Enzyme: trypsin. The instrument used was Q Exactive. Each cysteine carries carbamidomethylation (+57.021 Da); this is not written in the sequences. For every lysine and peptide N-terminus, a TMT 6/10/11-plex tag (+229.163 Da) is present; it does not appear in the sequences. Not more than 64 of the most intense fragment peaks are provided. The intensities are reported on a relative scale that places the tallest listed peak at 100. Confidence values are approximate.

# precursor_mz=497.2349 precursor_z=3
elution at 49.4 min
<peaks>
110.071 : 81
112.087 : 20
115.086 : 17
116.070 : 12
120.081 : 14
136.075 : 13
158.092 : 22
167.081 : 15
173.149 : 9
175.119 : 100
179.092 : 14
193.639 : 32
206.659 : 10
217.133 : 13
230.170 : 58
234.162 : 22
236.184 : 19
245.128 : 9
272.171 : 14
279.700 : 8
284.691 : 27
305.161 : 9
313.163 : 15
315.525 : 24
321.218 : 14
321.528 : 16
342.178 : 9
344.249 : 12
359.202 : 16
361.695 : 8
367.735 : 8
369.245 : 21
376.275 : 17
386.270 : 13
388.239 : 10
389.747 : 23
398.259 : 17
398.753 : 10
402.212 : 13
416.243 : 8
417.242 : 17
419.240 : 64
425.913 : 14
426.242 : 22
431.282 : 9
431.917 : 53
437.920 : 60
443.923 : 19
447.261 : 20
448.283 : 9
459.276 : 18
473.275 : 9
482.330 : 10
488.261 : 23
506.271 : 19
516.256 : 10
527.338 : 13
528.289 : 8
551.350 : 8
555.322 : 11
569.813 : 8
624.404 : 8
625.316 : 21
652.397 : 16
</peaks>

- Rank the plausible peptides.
  RLS(+79.97)THS(+79.97)PFR, highly likely; else RLST(+79.97)HS(+79.97)PFR, less likely
The doubt is over which residue is modified.

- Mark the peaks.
  110.071: imm(H), 112.087: imm(R-NH3), 120.081: imm(F), 158.092: y1-NH3, 175.119: y1, 193.639: b1^2, 230.170: tag ion, 284.691: b3-H3PO4^2, 305.161: y2-NH3, 313.163: y5-H3PO4^2, 386.270: b1, 402.212: y3-NH3, 419.240: y3, 482.330: b2-NH3, 488.261: y4-H3PO4, 625.316: y5-H3PO4

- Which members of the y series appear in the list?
  y1 and y3.

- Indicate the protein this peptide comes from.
  Protein 4.1 (EPB41, P11171), residues 707 to 715.

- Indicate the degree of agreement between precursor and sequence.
  Taking 497.2354 as the calculated m/z, the error equals -0.9 ppm.